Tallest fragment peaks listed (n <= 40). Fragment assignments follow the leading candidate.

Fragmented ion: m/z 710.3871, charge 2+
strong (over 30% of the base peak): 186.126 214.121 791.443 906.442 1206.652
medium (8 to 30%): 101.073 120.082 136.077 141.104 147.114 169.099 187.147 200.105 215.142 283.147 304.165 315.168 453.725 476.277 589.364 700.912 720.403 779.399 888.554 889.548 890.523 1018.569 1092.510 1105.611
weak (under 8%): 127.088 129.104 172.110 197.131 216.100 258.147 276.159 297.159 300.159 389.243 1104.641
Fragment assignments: 147.114 y1+, 276.159 y2+, 389.243 y3+, 476.277 y4+, 589.364 y5+, 720.403 y6+, 791.443 y7+, 890.523 y8+, 1018.569 y9+, 1105.611 y10+, 1206.652 y11+, 214.121 b2+, 315.168 b3+, 129.104 y1-H2O+, 258.147 y2-H2O+, 297.159 b3-H2O+, 186.126 a2+, 216.100 internal SQ, 101.073 immonium Q
ID: NVTSQVAMLSLEK (firm)
Modified residues: none | Share of listed intensity explained: 62% | Cleavages seen: 11 of 12 | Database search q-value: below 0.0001 | Source protein: Gamma-glutamyl phosphate reductase (proA, A0AB35FXQ0) | Measured neutral mass: 1418.760 Da

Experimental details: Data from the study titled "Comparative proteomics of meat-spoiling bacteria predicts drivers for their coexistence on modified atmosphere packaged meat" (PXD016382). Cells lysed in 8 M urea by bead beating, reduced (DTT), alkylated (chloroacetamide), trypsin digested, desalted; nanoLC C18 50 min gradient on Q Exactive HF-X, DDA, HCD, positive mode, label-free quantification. Sample details: material: bacterial cells; medium: meat simulation medium; time: exponential growth phase. The protease used was trypsin. The peptide ions were fragmented by HCD; the mass spectrometer was Q Exactive HF-X.